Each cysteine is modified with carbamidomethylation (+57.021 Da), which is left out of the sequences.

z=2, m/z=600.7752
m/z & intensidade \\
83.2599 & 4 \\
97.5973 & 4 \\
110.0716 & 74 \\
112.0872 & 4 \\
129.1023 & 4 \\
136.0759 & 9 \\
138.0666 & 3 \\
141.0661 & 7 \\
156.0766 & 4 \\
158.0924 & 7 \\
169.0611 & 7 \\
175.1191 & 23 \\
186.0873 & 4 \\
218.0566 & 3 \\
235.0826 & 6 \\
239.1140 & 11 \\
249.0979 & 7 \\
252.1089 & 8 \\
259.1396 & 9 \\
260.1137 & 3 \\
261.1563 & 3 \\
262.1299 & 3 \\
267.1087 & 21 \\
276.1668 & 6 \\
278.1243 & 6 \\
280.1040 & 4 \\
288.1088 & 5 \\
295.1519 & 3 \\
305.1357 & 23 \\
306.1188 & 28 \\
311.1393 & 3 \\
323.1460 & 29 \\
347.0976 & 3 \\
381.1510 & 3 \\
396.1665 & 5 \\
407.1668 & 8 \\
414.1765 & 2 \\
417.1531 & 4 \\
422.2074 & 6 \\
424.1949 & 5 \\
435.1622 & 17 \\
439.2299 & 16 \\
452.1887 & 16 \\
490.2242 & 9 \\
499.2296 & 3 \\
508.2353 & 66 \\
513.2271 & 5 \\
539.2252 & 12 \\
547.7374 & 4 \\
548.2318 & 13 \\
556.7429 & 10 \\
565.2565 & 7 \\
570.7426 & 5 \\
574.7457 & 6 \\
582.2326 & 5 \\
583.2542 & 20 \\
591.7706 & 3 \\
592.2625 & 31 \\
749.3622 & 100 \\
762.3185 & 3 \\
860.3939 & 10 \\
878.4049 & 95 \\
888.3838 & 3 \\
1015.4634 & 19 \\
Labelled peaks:
110.07 immonium H
112.09 immonium R-NH3
136.08 immonium Y
158.09 a2
169.06 b2-NH3
175.12 y1
186.09 b2
239.11 int HE-CO
249.10 int HE-H2O
252.11 int NH
259.14 y2-NH3
267.11 int HE
276.17 y2
295.15 a3
305.14 b3-H2O
306.12 b3-NH3
311.14 int FY
323.15 b3
381.15 int NHE
396.17 int HEF-H2O
414.18 int HEF
422.21 y3-NH3
424.19 a4
435.16 b4-NH3
439.23 y3
452.19 b4
499.23 y7-H2O²⁺
508.24 y7²⁺
556.74 y8-NH3²⁺
565.26 y8²⁺
582.23 b5-NH3
591.77 p-H2O²⁺
592.26 p-NH3²⁺
749.36 y5
762.32 b6
860.39 y6-H2O
878.40 y6
1015.46 y7
Peptide call: ANHEFYYTR [0.99]
Modified residues: none
Explained intensity: 82%
Cleavages seen: 7 of 8
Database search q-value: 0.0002
Source protein: Tetratricopeptide repeat domain protein (PBR_2596, D8DYV1)
Measured neutral mass: 1199.536 Da

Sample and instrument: Source organism: Segatella baroniae B14. The sample: strain: B14; material: cells; medium: M2-B. Proteins were cut into peptides with trypsin. Instrument and fragmentation method: Q Exactive HF, HCD.